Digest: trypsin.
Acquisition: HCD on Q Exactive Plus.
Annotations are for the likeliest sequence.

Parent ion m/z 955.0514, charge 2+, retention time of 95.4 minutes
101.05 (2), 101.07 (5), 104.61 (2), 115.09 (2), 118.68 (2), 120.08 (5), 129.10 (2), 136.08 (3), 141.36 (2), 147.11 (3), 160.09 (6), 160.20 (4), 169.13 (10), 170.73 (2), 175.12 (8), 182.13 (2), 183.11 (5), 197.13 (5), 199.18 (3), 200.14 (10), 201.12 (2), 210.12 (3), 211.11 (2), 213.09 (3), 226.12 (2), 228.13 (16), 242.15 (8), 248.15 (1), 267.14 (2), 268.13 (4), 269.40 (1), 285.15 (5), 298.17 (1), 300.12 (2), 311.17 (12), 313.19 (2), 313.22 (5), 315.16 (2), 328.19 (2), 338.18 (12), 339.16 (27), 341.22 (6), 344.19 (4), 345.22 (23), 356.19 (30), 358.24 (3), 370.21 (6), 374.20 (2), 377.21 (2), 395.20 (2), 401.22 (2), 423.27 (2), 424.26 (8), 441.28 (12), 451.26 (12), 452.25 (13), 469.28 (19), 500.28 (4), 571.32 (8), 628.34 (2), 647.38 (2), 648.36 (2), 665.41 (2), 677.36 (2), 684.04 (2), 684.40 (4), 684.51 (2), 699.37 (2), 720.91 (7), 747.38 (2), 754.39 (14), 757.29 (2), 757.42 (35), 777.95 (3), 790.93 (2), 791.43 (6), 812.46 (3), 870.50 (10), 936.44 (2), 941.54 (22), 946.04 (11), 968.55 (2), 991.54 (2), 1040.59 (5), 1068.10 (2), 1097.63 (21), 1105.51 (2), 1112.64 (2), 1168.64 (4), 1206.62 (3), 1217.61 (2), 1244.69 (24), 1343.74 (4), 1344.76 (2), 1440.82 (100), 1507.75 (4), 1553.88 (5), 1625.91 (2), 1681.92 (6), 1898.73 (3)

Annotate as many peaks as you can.
175.12  y1 +R
345.22  y3 +GI
757.42  y7
870.50  y8 +I
941.54  y9 +A
1097.63  y11 +GV
1244.69  y12 +F
1440.82  y14 +PV
720.91  y14 2+
228.13  b2 +QV
285.15  b3 +G
356.19  b4 +A
469.28  b5 +L
812.46  b8 +PVF
968.55  b10 +GV
210.12  b2-H2O
211.11  b2-NH3
267.14  b3-H2O
268.13  b3-NH3
338.18  b4-H2O
339.16  b4-NH3
451.26  b5-H2O
452.25  b5-NH3
647.38  b7-H2O
648.36  b7-NH3
101.07  a1
200.14  a2
441.28  a5
946.04  precursor-H2O 2+
169.13  internal PV-CO
183.11  internal TV-H2O
197.13  internal PV
201.12  internal TV
242.15  internal GAL
341.22  internal VGAL
344.19  internal PVF
401.22  internal PVFG
500.28  internal PVFGV
571.32  internal PVFGVA
120.08  immonium F

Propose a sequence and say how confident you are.
QVGALPVFGVAIPTVDGIR (99%)

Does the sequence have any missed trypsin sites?
No, none.

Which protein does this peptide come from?
Tyrosine specific protein phosphatases domain-containing protein (Mp_3g04400, A0AAF6AXD3), residues 50 to 68; it is shared, with other genes numbering 1.